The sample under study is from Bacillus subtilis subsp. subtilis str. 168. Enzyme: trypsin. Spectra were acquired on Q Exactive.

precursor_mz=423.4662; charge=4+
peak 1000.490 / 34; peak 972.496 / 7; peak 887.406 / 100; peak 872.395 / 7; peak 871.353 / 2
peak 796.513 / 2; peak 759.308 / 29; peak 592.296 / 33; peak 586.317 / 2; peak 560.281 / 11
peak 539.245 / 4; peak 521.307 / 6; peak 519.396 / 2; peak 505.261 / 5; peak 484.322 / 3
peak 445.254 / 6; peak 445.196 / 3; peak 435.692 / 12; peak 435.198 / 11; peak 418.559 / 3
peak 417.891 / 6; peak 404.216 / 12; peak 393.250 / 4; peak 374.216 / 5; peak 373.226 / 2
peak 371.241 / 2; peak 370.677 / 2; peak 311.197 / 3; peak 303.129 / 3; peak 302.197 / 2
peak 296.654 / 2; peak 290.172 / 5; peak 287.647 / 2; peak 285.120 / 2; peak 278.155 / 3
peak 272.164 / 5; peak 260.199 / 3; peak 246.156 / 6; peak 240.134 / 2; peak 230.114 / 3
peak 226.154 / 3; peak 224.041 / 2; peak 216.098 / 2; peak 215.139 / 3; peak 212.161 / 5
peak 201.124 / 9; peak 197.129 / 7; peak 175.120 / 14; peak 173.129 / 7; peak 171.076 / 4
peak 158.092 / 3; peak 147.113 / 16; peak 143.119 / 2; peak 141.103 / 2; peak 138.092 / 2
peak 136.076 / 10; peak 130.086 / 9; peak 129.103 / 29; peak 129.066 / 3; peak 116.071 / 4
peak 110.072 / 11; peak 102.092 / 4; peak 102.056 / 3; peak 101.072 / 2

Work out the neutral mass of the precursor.
The calculation (m/z − 1.00728) × 4 returns 1689.836 Da.

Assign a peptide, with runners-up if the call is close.
KPGMSRDDLVSTNE[+14.0157]K [good]

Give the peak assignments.
129.10 (y1-H2O) | 130.09 (y1-NH3) | 147.11 (y1) | 216.10 (internal-TN) | 226.15 (b2) | 272.16 (y2-H2O) | 285.12 (internal-STN-H2O) | 287.65 (y5-H2O(2+)) | 290.17 (y2) | 296.65 (y5(2+)) | 303.13 (internal-STN) | 404.22 (y3) | 435.20 (b8-H2O(2+)) | 435.69 (b8-NH3(2+)) | 505.26 (y4) | 592.30 (y5) | 887.41 (b8) | 972.50 (a9) | 1000.49 (b9)